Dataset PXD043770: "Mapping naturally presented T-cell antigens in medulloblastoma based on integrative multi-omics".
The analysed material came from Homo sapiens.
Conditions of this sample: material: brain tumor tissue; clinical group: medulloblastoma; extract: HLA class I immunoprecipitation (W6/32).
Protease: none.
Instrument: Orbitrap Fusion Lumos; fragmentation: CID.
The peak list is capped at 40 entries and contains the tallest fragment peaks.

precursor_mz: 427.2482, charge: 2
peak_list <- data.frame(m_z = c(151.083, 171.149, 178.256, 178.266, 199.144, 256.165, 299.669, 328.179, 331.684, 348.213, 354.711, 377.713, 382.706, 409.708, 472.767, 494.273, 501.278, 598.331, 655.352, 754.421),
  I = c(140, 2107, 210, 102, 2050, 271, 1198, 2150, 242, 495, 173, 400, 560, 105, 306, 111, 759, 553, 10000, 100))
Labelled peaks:
171.15 a2
199.14 b2
256.17 b3
299.67 y6^2
328.18 y7^2
377.71 y8^2
501.28 y5
598.33 y6
655.35 y7
754.42 y8
Best match: VVGPPGATR
Estimated confidence: very high
PTMs: none
Calculated monoisotopic mass: 852.4818 Da
Backbone bonds with an ion: 4 of 8
Protein: BTB/POZ domain-containing protein 6 (BTBD6, Q96KE9)
Residues: 141-149
Taxon: Homo sapiens
Order not fixed by the main ion series: P5-R9